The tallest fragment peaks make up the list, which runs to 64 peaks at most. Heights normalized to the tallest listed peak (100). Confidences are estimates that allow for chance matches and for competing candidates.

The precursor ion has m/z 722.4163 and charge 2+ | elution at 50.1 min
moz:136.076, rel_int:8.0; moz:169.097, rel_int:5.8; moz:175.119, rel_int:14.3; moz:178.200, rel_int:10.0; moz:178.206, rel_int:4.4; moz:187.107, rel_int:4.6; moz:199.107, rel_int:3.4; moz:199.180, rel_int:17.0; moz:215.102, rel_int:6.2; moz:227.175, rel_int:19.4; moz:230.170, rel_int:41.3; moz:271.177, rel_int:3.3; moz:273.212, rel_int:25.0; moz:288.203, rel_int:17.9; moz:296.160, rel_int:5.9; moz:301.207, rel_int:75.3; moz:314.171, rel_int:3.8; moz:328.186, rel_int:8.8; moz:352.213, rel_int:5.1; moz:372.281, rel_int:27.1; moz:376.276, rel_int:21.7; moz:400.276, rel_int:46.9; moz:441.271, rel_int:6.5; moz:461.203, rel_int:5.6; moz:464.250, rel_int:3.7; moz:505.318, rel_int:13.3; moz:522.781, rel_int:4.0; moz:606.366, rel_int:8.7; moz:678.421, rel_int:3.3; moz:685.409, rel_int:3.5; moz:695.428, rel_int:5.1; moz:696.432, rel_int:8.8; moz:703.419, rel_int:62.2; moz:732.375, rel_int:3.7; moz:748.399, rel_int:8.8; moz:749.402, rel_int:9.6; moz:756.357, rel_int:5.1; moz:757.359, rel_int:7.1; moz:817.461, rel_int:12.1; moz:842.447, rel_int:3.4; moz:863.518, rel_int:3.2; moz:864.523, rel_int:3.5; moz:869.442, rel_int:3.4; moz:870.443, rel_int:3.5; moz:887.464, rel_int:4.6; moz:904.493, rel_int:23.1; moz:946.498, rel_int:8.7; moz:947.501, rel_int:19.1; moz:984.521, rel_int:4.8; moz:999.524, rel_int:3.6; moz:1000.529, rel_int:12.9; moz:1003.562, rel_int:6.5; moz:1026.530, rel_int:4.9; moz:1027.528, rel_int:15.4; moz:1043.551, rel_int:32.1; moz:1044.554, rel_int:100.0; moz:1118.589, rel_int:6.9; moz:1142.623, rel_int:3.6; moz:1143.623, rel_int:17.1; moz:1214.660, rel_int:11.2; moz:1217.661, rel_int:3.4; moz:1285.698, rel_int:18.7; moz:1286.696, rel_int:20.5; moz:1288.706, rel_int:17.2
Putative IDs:
1. ILVDVSNPTEK(+229.16) 0.99
Elemental formula: C61[13C]4H111N14[15N]O21 | Calculated mass: 1442.8183 Da | Precursor mass error: -0.2 ppm | Explained intensity: 29% | Bonds covered: 9 of 10 | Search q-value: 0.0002 | Source protein: Metalloreductase STEAP3 (Steap3, Q8CI59) | Residues: 110-120 | Observed mass: 1442.818 Da | Stretches of unproven order: none
Fragment annotation: y1 376.28, y2 505.32, y3 606.37, y4 703.42, y5 817.46, y6 904.49, y7 1003.56, y8 1118.59, y9 1217.66, b2 227.18, b4 441.27, y4-H2O 685.41, y6-NH3 887.46, a2 199.18, VDV internal 314.17, LVD internal 328.19, intact tag 230.17

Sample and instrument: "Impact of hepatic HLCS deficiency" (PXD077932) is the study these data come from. Organism: Mus musculus. Sample details: run type: fraction series; material: liver; genotype: Hlcs floxed; time: 24 h fasted; tmt mix: eGFP-injected control and iCre-injected Hlcs liver knockout; fraction: 14. The protease used was trypsin. The instrument in this experiment was Orbitrap Fusion Lumos; ions were fragmented by HCD.